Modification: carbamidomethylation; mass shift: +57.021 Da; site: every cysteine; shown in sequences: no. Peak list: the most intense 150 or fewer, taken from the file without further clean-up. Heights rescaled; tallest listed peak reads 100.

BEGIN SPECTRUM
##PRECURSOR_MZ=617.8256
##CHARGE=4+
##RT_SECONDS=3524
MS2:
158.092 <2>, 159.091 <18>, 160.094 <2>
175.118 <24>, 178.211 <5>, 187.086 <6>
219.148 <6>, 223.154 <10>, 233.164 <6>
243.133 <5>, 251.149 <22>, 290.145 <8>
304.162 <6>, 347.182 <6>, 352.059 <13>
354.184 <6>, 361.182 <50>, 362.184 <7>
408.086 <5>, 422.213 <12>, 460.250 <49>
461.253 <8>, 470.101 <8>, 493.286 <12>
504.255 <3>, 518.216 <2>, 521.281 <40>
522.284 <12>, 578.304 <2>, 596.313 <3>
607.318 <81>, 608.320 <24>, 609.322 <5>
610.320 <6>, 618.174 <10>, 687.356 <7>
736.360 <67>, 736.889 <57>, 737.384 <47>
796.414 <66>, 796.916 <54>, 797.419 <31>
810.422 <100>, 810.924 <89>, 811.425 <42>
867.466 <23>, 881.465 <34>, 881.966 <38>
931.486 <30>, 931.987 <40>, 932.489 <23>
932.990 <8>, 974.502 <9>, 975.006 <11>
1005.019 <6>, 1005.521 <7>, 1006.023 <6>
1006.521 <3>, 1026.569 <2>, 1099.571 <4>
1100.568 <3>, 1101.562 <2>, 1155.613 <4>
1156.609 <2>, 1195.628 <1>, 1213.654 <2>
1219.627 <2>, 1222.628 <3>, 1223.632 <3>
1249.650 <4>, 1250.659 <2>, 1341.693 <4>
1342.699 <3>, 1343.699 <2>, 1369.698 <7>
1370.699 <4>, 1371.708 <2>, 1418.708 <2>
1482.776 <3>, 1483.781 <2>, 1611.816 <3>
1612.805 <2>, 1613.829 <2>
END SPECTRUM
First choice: HLNGVWGLGERPGVFIEFVADR, 99%
Modified residues: none | Monoisotopic mass: 2467.2761 Da | Error: -1.1 ppm | Explained intensity: 89% | Bonds covered: 15 of 21 | Protein: Probable M18 family aminopeptidase 2 (apeB, I7FLC6) | Position in protein: 168-189 | Measured neutral mass: 2467.273 Da
Fragment matches: [(175.118, "y1"), (290.145, "y2"), (361.182, "y3"), (460.250, "y4"), (607.318, "y5"), (304.162, "y5++"), (736.360, "y6"), (1249.650, "y11"), (796.414, "y14++"), (881.465, "y16++"), (974.502, "y17++"), (251.149, "b2"), (422.213, "b4"), (521.281, "b5"), (354.184, "b6++"), (1219.627, "b11"), (610.320, "b11++"), (687.356, "b13++"), (736.889, "b14++"), (810.422, "b15++"), (931.486, "b17++"), (1005.019, "b18++"), (158.092, "y1-NH3"), (347.182, "b3-H2O"), (504.255, "b5-NH3"), (223.154, "a2"), (493.286, "a5"), (243.133, "IE internal"), (159.091, "imm(W)"), (160.094, "imm(W) isotope"), (362.184, "y3 isotope"), (461.253, "y4 isotope"), (522.284, "b5 isotope"), (608.320, "y5 isotope"), (609.322, "y5 2nd isotope"), (737.384, "b14++ isotope"), (796.916, "y14++ isotope"), (797.419, "y14++ 2nd isotope"), (810.924, "b15++ isotope"), (811.425, "b15++ 2nd isotope"), (881.966, "y16++ isotope"), (931.987, "b17++ isotope"), (932.489, "b17++ 2nd isotope"), (932.990, "b17++ 3rd isotope"), (975.006, "y17++ isotope"), (1005.521, "b18++ isotope"), (1006.023, "b18++ 2nd isotope"), (1006.521, "b18++ 3rd isotope"), (1250.659, "y11 isotope")]

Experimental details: Sample source (organism): Mycolicibacterium smegmatis. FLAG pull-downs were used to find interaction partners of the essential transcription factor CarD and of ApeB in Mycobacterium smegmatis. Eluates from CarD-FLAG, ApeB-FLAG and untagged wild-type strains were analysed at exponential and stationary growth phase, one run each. Experimental condition: material: cells; genotype: ApeB-FLAG; treatment: anhydrotetracycline induction; dose: 10 ng/mL anhydrotetracycline; time: stationary phase (24 h); medium: Middlebrook 7H9 with 0.2% glycerol and 0.05% Tween 80; extract: anti-FLAG immunoprecipitation eluate. For digestion, trypsin was used. Recorded with HCD fragmentation (instrument: Orbitrap Fusion Lumos).